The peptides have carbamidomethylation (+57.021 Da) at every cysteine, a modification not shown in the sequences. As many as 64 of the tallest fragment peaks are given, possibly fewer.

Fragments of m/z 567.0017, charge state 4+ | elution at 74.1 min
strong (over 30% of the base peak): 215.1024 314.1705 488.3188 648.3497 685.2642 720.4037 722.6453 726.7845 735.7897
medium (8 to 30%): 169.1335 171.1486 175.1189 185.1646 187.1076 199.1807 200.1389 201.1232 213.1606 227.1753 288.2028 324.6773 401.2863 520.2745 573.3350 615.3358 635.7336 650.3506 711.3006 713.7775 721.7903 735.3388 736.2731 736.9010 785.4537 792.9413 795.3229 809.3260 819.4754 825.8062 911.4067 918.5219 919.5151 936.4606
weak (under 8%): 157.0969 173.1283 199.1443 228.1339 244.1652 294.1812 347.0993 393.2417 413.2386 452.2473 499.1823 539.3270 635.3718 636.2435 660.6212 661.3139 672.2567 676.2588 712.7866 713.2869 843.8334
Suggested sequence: VGECVEAVDLGSDTFCSLIR + a calcium ion in place of two protons (+37.947 Da) (site open) - 0.40
Assignments: 157.10 -> b2; 175.12 -> y1; 288.20 -> y2; 324.68 -> y5²⁺; 347.10 -> int(GEC); 401.29 -> y3; 488.32 -> y4; 648.35 -> y5; 711.30 -> y12²⁺

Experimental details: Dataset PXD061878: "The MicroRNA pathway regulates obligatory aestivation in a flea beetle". The biological material was derived from Psylliodes chrysocephalus. The sample: material: whole body, adult females (pool of 4). The proteins had been digested by trypsin. Spectra were acquired by HCD fragmentation; the instrument was Q Exactive.